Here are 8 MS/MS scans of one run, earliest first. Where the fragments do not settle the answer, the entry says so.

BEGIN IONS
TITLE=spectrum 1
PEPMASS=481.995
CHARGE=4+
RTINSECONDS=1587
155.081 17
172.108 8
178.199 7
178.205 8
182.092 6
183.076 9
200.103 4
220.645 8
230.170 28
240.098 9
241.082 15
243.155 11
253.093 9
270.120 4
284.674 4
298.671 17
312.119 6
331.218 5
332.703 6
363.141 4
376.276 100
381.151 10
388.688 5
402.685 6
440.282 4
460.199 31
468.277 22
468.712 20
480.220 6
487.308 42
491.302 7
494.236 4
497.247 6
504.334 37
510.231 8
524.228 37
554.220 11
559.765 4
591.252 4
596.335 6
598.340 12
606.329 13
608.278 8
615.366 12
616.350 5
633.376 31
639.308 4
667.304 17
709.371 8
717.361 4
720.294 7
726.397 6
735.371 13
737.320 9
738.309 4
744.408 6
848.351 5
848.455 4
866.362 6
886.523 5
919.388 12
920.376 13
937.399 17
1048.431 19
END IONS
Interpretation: QAEENLHDQVQEQK[+229.1629]
Match confidence: very likely, 90%
Chemical formula: C77[13C]4H130N23[15N]O30 | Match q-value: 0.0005 | Source protein: Early endosome antigen 1 (Eea1, Q8BL66)
Fragment ions: 376.28: y1; 504.33: y2; 633.38: y3; 200.10: b2; 937.40: b8; 487.31: y2-17; 615.37: y3-18; 616.35: y3-17; 744.41: y4-17; 182.09: b2-18; 183.08: b2-17; 312.12: b3-17; 554.22: b5-18; 667.30: b6-18; 402.69: b7-18(2+); 919.39: b8-18; 920.38: b8-17; 460.20: b8-18(2+); 1048.43: b9-17; 524.23: b9-18(2+); 172.11: a2; 253.09: int. HD; 381.15: int. HDQ; 480.22: int. NLHD; 494.24: int. ENLH; 230.17: cleaved tag

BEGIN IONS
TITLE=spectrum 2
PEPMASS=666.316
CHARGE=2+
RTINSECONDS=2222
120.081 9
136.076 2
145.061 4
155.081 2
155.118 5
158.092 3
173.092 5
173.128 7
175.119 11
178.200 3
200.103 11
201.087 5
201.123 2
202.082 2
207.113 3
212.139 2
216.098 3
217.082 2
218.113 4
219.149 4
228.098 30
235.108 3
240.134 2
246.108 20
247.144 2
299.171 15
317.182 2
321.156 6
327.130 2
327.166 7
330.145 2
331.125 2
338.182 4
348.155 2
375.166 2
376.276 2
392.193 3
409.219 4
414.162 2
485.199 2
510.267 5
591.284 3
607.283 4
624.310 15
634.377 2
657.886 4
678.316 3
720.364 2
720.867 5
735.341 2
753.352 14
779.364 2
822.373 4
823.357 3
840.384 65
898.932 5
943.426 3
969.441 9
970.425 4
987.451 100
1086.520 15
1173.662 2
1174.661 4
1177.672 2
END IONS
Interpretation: SGTVFSENTAYR
Match confidence: near certain, 99%
Chemical formula: C57H86N16O21 | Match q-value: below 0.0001 | Source protein: Ethanolamine-phosphate phospho-lyase (Etnppl, Q8BWU8)
Fragment ions: 175.12: y1; 338.18: y2; 409.22: y3; 510.27: y4; 624.31: y5; 753.35: y6; 840.38: y7; 987.45: y8; 1086.52: y9; 145.06: b2; 246.11: b3; 158.09: y1-17; 321.16: y2-17; 392.19: y3-17; 607.28: y5-17; 735.34: y6-18; 823.36: y7-17; 969.44: y8-18; 970.43: y8-17; 228.10: b3-18; 327.17: b4-18; 218.11: a3; 155.08: int. TA-18; 173.09: int. TA; 173.13: int. TV-28; 201.12: int. TV; 207.11: int. FS-28; 216.10: int. NT; 217.08: int. SE; 219.15: int. VF-28; 235.11: int. FS; 247.14: int. VF; 331.13: int. SEN; 120.08: Imm-F; 136.08: Imm-Y

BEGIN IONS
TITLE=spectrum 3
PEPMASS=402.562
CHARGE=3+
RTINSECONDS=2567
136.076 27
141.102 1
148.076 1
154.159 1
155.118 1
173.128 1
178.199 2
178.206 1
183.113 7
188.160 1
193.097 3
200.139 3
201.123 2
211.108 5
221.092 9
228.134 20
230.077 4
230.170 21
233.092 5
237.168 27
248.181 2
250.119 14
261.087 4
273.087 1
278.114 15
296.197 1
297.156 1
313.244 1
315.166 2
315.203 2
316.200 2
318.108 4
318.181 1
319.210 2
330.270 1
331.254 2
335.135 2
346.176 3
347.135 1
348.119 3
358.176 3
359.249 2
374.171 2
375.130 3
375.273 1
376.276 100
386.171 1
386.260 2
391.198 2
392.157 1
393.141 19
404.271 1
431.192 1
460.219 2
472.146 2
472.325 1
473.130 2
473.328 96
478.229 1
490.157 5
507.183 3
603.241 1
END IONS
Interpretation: INYGGDIPK[+229.1629]
Match confidence: very likely, 90%
Chemical formula: C52[13C]4H89N12[15N]O16 | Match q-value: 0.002 | Source protein: SEC14-like protein 2 (Sec14l2, Q99J08)
Fragment ions: 376.28: y1; 473.33: y2; 237.17: y2(2+); 228.13: b2; 391.20: b3; 359.25: y1-17; 211.11: b2-17; 374.17: b3-17; 431.19: b4-17; 603.24: b6-17; 200.14: a2; 193.10: int. YG-28; 221.09: int. YG; 230.08: int. GGD; 250.12: int. NY-28; 278.11: int. NY; 335.14: int. NYG; 392.16: int. NYGG; 393.14: int. YGGD; 136.08: Imm-Y; 230.17: cleaved tag

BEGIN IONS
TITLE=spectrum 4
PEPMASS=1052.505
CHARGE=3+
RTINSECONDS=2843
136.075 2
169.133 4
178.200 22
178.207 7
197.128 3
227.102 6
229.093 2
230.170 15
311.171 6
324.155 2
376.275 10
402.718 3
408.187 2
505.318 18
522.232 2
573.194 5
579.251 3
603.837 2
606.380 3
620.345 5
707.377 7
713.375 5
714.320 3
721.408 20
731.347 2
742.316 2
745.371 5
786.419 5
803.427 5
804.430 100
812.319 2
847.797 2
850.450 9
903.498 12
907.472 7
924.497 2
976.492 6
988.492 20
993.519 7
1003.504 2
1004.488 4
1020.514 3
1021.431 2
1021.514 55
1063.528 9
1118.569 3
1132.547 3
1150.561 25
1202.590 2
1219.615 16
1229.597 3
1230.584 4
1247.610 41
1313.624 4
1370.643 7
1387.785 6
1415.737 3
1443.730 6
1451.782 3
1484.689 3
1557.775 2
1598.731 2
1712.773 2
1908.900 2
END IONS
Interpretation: K[+229.1629]FTDEGNPEPVNNNGYSC[+57.0215]VPSDEK[+229.1629]
Match confidence: near certain, 98%
Chemical formula: C129[13C]8H209N33[15N]2O48S | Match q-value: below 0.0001 | Source protein: Solute carrier organic anion transporter family member 1B2 (Slco1b2, Q9JJL3)
Fragment ions: 376.28: y1; 505.32: y2; 620.35: y3; 707.38: y4; 804.43: y5; 402.72: y5(2+); 903.50: y6; 1063.53: y7; 1150.56: y8; 1313.62: y9; 1370.64: y10; 1484.69: y11; 1598.73: y12; 1712.77: y13; 1908.90: y15; 606.38: b3; 721.41: b4; 850.45: b5; 907.47: b6; 1021.51: b7; 1118.57: b8; 1247.61: b9; 1443.73: b11; 1557.78: b12; 786.42: y5-18; 1132.55: y8-18; 1003.50: b7-18; 1004.49: b7-17; 1229.60: b9-18; 1230.58: b9-17; 993.52: a7; 1219.62: a9; 1415.74: a11; 169.13: int. PV-28; 197.13: int. PV; 227.10: int. PE; 229.09: int. NN; 311.17: int. PVN; 324.16: int. PEP; 136.08: Imm-Y; 230.17: cleaved tag

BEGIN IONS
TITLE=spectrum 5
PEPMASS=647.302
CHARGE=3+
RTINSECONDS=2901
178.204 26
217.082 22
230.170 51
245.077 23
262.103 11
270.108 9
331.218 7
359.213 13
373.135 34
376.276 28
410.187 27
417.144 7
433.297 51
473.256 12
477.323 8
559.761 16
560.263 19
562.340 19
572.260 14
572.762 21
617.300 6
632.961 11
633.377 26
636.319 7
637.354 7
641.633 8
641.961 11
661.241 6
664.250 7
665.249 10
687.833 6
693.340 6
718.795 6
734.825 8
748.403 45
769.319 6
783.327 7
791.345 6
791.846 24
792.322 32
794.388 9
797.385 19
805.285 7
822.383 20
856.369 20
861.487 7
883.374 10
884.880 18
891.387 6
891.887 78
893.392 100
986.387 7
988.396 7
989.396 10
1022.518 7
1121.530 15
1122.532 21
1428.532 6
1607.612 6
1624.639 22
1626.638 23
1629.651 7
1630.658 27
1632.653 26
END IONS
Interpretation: [+229.1629]-ENYGELADC[+57.0215]C[+57.0215]TK[+229.1629] plus a sodium ion in place of a proton (+21.982 Da), site not determined
Match confidence: toss-up, 40%
Competing matches: other (toss-up, 60%)
Fragment ions: 376.28: y1; 477.32: y2; 637.35: y3; 797.39: y4; 559.76: y7(2+); 791.35: y11(2+); 359.21: b1; 473.26: b2; 636.32: b3; 693.34: b4; 822.38: b5; 988.40: y6-17; 331.22: a1; 794.39: a5; 230.17: cleaved tag; 560.26: y7(2+)+i

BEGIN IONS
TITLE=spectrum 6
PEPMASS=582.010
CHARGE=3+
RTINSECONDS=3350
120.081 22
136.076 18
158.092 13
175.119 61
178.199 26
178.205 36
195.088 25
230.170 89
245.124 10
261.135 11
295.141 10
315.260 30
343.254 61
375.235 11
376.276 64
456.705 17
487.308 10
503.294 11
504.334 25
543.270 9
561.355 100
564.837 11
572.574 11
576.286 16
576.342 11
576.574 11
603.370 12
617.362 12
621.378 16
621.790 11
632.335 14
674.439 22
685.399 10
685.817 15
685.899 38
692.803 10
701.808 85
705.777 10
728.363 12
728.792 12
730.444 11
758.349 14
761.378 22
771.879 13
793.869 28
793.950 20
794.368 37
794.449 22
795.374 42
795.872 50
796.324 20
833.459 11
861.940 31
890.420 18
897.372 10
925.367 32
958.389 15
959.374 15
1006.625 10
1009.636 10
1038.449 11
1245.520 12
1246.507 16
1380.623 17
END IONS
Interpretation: [+229.1629]-KREEELLLEISR
Match confidence: long shot, 35%
Competing matches: K[+229.1629]REEELLLEISR (long shot, 15%); other (toss-up, 50%)
Positional isomers that this scan does not fully resolve.
Fragment ions (best match): 175.12: y1; 375.24: y3; 617.36: y5; 730.44: y6; 685.40: b9(2+); 158.09: y1-17; 245.12: y2-17; 230.17: cleaved tag

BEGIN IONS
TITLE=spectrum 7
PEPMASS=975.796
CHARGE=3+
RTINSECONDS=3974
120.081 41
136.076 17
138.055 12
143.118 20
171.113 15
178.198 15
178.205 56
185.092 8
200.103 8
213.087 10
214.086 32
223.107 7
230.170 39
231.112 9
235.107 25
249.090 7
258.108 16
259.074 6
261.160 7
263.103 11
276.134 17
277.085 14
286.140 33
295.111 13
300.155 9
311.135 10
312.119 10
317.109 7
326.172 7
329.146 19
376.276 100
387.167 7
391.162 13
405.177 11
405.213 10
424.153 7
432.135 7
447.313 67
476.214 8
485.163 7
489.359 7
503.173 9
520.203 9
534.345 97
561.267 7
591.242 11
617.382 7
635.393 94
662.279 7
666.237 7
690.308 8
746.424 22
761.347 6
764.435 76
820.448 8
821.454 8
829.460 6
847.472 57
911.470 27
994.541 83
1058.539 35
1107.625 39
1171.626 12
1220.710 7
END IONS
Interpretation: AVDFQEAQSYADDNSLLFM[+15.9949]ETSAK[+229.1629]
Match confidence: near certain, 99%
Chemical formula: C124[13C]4H194N29[15N]O46S | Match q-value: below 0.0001 | Source protein: Ras-related protein Rab-5A (Rab5a, Q9CQD1)
Fragment ions: 376.28: y1; 447.31: y2; 534.35: y3; 635.39: y4; 764.44: y5; 911.47: y6; 1058.54: y7; 1171.63: y8; 171.11: b2; 286.14: b3; 561.27: b5; 690.31: b6; 761.35: b7; 617.38: y4-18; 746.42: y5-18; 847.47: y6-64; 994.54: y7-64; 1107.63: y8-64; 1220.71: y9-64; 143.12: a2; 200.10: int. AQ; 235.11: int. YA; 249.09: int. M[+15.9949]E-28; 258.11: int. QE; 259.07: int. M[+15.9949]E-18; 261.16: int. LF; 263.10: int. DF; 276.13: int. FQ; 277.09: int. M[+15.9949]E; 295.11: int. FM[+15.9949]; 311.14: int. QEA-18; 317.11: int. DNS; 329.15: int. QEA; 387.17: int. FQE-18; 391.16: int. DFQ; 405.18: int. FQE; 424.15: int. FM[+15.9949]E; 432.14: int. DDNS; 476.21: int. FQEA; 520.20: int. DFQE; 120.08: Imm-F; 136.08: Imm-Y; 230.17: cleaved tag

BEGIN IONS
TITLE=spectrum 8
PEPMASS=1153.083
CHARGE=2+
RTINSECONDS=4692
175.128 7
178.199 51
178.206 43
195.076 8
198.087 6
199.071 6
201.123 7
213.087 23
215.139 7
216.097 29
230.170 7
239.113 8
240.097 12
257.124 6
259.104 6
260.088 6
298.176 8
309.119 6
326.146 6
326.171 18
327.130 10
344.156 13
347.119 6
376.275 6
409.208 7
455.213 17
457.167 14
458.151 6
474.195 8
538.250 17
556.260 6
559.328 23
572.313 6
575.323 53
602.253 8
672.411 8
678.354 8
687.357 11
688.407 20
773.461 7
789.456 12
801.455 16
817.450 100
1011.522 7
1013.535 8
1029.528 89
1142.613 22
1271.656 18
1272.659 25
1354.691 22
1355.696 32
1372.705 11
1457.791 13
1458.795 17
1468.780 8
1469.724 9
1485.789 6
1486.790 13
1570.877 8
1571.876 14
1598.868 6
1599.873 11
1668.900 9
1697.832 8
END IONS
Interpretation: unassigned

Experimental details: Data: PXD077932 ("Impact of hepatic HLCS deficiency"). The sample analysed here came from Mus musculus. Sample conditions: run type: fraction series; material: liver; genotype: Hlcs floxed; time: 24 h fasted; tmt mix: eGFP-injected control and iCre-injected Hlcs liver knockout; fraction: 21. For digestion, trypsin was used. These are HCD spectra acquired on Orbitrap Fusion Lumos.